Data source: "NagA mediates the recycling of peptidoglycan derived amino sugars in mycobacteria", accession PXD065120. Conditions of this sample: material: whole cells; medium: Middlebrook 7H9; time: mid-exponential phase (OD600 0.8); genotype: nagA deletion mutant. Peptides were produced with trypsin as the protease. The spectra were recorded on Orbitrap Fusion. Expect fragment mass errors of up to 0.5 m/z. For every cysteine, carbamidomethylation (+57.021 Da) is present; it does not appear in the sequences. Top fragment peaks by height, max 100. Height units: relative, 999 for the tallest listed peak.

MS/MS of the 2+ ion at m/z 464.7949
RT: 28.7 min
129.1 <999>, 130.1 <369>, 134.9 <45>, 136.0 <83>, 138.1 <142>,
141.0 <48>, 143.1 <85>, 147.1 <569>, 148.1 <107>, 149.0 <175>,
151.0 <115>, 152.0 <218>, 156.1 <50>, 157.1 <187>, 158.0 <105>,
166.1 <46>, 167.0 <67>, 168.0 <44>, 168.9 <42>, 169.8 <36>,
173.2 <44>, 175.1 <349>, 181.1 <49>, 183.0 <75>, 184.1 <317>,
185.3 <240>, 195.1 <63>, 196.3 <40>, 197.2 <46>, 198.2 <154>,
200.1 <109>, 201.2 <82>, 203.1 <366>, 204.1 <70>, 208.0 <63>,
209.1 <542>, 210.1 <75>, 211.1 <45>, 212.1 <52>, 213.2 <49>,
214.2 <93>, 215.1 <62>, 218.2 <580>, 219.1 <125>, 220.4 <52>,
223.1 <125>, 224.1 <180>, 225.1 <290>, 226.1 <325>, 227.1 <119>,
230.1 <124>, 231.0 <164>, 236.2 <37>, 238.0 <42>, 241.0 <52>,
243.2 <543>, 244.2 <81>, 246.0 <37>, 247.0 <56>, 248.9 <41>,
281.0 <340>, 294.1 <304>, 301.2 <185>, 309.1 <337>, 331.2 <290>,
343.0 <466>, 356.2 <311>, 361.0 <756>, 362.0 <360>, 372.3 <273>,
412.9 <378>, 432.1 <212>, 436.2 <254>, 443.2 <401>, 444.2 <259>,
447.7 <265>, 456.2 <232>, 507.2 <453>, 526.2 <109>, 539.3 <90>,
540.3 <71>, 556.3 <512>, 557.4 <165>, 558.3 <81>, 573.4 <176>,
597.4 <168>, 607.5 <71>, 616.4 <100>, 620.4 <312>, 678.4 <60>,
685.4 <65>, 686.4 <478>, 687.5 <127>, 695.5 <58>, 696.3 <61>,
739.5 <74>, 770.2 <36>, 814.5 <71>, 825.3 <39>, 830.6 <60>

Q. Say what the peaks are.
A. 147.1 is y1+ | 218.2 is y2+ | 331.2 is y3+ | 573.4 is y5+ | 686.4 is y6+ | 814.5 is y7+ | 243.2 is b2+ | 356.2 is b3+ | 129.1 is y1-H2O+ | 200.1 is y2-H2O+ | 225.1 is b2-H2O+ | 226.1 is b2-NH3+ | 687.5 is y6+ isotope

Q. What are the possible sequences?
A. NKLEILAK (99%)

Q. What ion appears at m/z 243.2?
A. The annotation at m/z 243.2 is b2+, which stands for the first 2 residues (NK), charge 1+.